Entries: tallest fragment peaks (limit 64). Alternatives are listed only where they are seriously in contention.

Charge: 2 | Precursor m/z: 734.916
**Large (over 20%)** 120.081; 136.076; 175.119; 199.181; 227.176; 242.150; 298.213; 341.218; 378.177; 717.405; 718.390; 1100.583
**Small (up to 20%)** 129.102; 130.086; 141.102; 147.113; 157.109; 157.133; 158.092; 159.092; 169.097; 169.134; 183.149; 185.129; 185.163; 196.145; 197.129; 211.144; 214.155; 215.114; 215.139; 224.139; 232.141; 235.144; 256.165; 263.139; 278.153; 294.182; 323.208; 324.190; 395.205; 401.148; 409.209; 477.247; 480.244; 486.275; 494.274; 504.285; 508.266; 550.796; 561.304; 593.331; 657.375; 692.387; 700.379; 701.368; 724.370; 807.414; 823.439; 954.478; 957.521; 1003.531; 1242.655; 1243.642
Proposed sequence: ILAAPPVDALMVMK
Conf.: firm, 99%
Molecular formula: C67H117N15O17S2
Monoisotopic mass: 1467.8193 Da
Matched intensity: 27%
Protein: UDP-glucose ceramide glucosyltransferase-like 1 (UGGT1, A0A8V1A016)
Protein's organism: Gallus gallus
Residues whose order the peaks leave open: P6-V7, A9-L10, M11-V12
Assigned peaks:
b2	227.176
a2	199.181
b3	298.213
y10	1100.583
y1-H2O	129.102
y9	1003.531
y10²⁺	550.796
y1	147.113
y7-H2O²⁺	395.205
internal-PPVDAL	593.331
internal-PPVD	409.209
internal-LAA	256.165
y1-NH3	130.086
y12	1242.655
internal-PPV	294.182
y2	278.153
y6	692.387
internal-PPVDA	480.244
y7	807.414
y4	508.266

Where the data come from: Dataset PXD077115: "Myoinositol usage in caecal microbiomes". Taxonomy: Gallus gallus. Recorded for this sample: material: enrichment culture cell pellet from caecal digesta; treatment: 13C-labelled myo-inositol, 1 mM; dose: 1 mM; time: 8 hour incubation; medium: anaerobic minimal medium, 39 °C. The peptides come from proteins digested with trypsin. Fragmentation was carried out by HCD, with Q Exactive HF as the instrument.